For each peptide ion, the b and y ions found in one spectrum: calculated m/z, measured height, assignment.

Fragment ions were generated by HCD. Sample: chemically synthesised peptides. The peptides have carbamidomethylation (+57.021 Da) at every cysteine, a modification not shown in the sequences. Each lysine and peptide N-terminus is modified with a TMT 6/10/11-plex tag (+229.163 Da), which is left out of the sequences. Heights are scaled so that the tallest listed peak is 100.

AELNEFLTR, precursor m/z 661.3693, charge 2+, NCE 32
mass=175.12, relInt=100, ann=y1
mass=276.17, relInt=17, ann=y2
mass=301.21, relInt=34, ann=b1
mass=389.25, relInt=8, ann=y3
mass=430.25, relInt=60, ann=b2
mass=536.32, relInt=58, ann=y4
mass=543.33, relInt=32, ann=b3
mass=657.38, relInt=61, ann=b4
mass=665.36, relInt=15, ann=y5

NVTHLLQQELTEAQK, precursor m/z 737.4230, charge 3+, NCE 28
mass=341.20, relInt=29, ann=b4^2
mass=376.28, relInt=31, ann=y1
mass=397.74, relInt=41, ann=b5^2
mass=403.23, relInt=2, ann=y5^2
mass=443.28, relInt=3, ann=b2
mass=454.28, relInt=26, ann=b6^2
mass=459.78, relInt=2, ann=y6^2
mass=504.33, relInt=43, ann=y2
mass=518.31, relInt=48, ann=b7^2
mass=544.33, relInt=6, ann=b3
mass=575.37, relInt=48, ann=y3
mass=582.34, relInt=43, ann=b8^2
mass=588.33, relInt=3, ann=y8^2
mass=646.86, relInt=100, ann=b9^2
mass=652.36, relInt=3, ann=y9^2
mass=681.39, relInt=15, ann=b4
mass=703.40, relInt=55, ann=b10^2
mass=704.41, relInt=39, ann=y4
mass=708.90, relInt=1, ann=y10^2
mass=753.93, relInt=15, ann=b11^2
mass=794.47, relInt=11, ann=b5
mass=805.46, relInt=42, ann=y5
mass=818.45, relInt=17, ann=b12^2
mass=853.97, relInt=14, ann=b13^2
mass=907.56, relInt=11, ann=b6
mass=918.00, relInt=5, ann=b14^2
mass=918.55, relInt=21, ann=y6
mass=1035.61, relInt=5, ann=b7
mass=1047.59, relInt=10, ann=y7
mass=1163.67, relInt=1, ann=b8
mass=1175.65, relInt=8, ann=y8
mass=1303.71, relInt=4, ann=y9
mass=1416.79, relInt=1, ann=y10

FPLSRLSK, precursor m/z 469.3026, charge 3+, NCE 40
mass=366.75, relInt=2, ann=y4^2
mass=376.28, relInt=25, ann=y1
mass=377.24, relInt=100, ann=b1
mass=410.27, relInt=3, ann=y5^2
mass=415.76, relInt=12, ann=b5^2
mass=466.81, relInt=3, ann=y6^2
mass=472.30, relInt=1, ann=b6^2
mass=474.29, relInt=11, ann=b2
mass=515.33, relInt=39, ann=y7^2
mass=576.39, relInt=38, ann=y3
mass=587.38, relInt=27, ann=b3
mass=674.41, relInt=10, ann=b4
mass=830.51, relInt=1, ann=b5
mass=932.61, relInt=1, ann=y6
mass=1029.66, relInt=6, ann=y7